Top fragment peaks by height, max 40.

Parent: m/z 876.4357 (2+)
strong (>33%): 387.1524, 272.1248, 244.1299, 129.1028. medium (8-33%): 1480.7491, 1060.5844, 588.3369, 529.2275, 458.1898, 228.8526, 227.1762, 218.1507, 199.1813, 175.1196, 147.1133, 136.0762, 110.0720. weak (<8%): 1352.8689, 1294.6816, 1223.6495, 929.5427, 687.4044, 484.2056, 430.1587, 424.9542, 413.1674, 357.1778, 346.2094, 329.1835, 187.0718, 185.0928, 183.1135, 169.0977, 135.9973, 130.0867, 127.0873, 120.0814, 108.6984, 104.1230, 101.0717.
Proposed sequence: (cam)-DVDAAYMNKVELQAK (toss-up, 40%); else D(cam)VDAAYMNKVELQAK (long shot, 30%)
The peaks do not settle the modification site.
Peaks accounted for (first sequence):
y1+ +K: 147.1133
y2+ +A: 218.1507
y3+ +Q: 346.2094
y5+ +EL: 588.3369
y6+ +V: 687.4044
y8+ +NK: 929.5427
y9+ +M: 1060.5844
y10+ +Y: 1223.6495
y11+ +A: 1294.6816
y13+ +DA: 1480.7491
b2+ +(cam)-DV: 272.1248
b3+ +D: 387.1524
b4+ +A: 458.1898
b5+ +A: 529.2275
y1-H2O+: 129.1028
y1-NH3+: 130.0867
y3-NH3+: 329.1835
a2+: 244.1299
int DA: 187.0718
int VDAA: 357.1778
imm Q: 101.0717
imm Y: 136.0762

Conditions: The material is from Mus musculus. The proteins underwent trypsin digestion. Spectra were acquired on Q Exactive HF. Fragments with a clear isotope pattern were recalculated as singly charged ions.